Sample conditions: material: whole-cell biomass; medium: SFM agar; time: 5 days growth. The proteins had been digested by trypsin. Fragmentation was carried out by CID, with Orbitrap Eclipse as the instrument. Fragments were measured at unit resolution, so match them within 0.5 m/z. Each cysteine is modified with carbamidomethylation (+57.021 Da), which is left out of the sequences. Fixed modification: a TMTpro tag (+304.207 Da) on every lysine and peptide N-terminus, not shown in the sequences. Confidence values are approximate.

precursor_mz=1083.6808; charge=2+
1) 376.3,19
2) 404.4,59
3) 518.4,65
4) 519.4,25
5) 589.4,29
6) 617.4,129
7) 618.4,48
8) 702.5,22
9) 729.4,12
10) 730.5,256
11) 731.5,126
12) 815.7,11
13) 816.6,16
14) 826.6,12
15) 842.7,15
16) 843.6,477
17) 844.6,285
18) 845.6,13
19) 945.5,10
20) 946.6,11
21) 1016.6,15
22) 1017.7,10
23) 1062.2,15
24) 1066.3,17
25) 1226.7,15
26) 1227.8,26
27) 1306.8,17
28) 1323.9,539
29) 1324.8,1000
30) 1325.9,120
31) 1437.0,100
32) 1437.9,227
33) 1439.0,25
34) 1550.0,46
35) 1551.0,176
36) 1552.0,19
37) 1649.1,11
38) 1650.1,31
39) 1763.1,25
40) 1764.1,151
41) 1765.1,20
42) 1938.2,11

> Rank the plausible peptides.
VNVIIPPLALTGATLTIR
Certainty: 99%

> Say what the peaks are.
[(376.3, "a1"), (404.4, "b1"), (518.4, "b2"), (519.4, "b2 isotope"), (589.4, "a3"), (617.4, "b3"), (618.4, "b3 isotope"), (702.5, "a4"), (730.5, "b4"), (731.5, "y7"), (826.6, "b5-NH3"), (843.6, "b5"), (844.6, "b5 isotope"), (1323.9, "y13"), (1437.0, "y14"), (1550.0, "y15"), (1763.1, "y17")]

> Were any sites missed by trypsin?
None were missed.